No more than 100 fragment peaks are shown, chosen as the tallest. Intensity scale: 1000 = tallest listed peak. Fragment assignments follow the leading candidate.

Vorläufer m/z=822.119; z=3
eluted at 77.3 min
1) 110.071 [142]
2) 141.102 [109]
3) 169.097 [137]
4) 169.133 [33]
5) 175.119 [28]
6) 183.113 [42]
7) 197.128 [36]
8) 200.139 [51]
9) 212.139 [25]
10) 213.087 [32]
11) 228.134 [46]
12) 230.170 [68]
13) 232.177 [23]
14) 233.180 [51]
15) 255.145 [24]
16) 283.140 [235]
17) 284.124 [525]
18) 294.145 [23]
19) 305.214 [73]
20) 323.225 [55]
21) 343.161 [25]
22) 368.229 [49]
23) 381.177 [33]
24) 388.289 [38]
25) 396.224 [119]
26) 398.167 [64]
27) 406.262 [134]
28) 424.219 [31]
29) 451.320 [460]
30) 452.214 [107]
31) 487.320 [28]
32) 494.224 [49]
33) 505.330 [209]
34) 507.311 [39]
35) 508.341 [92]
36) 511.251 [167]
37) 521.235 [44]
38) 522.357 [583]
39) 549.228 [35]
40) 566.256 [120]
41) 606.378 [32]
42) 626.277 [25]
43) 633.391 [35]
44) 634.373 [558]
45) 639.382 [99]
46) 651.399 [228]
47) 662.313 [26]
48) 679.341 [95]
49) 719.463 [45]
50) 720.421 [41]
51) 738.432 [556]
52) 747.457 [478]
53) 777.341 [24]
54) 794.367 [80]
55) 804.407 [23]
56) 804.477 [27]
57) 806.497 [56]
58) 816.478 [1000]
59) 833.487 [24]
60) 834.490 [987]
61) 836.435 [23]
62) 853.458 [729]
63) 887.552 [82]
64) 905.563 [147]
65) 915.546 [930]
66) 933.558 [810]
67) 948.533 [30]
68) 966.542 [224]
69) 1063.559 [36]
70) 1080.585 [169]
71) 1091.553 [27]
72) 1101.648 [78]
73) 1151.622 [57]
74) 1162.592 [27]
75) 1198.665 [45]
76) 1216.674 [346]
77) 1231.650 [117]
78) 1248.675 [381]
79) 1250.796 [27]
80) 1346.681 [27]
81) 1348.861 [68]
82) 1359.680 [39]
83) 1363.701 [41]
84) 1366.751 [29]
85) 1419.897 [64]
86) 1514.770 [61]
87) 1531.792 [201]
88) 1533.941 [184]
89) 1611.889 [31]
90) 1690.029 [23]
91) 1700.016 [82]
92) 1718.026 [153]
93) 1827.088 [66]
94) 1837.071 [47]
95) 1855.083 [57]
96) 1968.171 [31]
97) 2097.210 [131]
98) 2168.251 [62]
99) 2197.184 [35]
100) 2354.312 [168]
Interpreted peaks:
451.320 → y1
522.357 → y2
651.399 → y3
738.432 → y4
853.458 → y5
966.542 → y6
1080.585 → y7
1151.622 → y8
1248.675 → y9
1363.701 → y10
1531.792 → y12
406.262 → b1
505.330 → b2
634.373 → b3
747.457 → b4
834.490 → b5
933.558 → b6
1101.648 → b8
1216.674 → b9
1611.889 → b13
633.391 → y3-H2O
720.421 → y4-H2O
836.435 → y5-NH3
948.533 → y6-H2O
1063.559 → y7-NH3
1231.650 → y9-NH3
1346.681 → y10-NH3
1514.770 → y12-NH3
487.320 → b2-H2O
816.478 → b5-H2O
915.546 → b6-H2O
1198.665 → b9-H2O
1366.751 → b11-H2O
606.378 → a3
719.463 → a4
806.497 → a5
905.563 → a6
141.102 → internal PA-CO
169.097 → internal PA
169.133 → internal VP-CO
197.128 → internal VP
200.139 → internal NL-CO
213.087 → internal DP
228.134 → internal NL
283.140 → internal PAN
284.124 → internal PAD
343.161 → internal NLD
381.177 → internal PADP
396.224 → internal PANL
398.167 → internal DPAN
452.214 → internal PADPA
511.251 → internal PANLD
566.256 → internal PADPAN
305.214 → tag ion
Match: [TMTpro]-TVELSVPADPANLDSEAK[TMTpro]
Estimated confidence: 0.99
Modified residues: a TMTpro tag on the N-terminus and a TMTpro tag on K18; Molecular formula: C95[13C]14H180N22[15N]4O37; Monoisotopic mass: 2463.3354 Da; Bond coverage: 16 of 17; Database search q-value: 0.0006; Protein's organism: Rattus norvegicus; Order not shown by the fragments: P7-A8

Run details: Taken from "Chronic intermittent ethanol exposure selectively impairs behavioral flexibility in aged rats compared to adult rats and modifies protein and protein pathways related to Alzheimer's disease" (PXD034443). Organism: Rattus norvegicus. The sample: material: hippocampus; time: aged (70 weeks old at start); tmt mix: ethanol gavage and water gavage rats; fraction: 19. Cleavage enzyme: trypsin. Spectra from Q Exactive HF.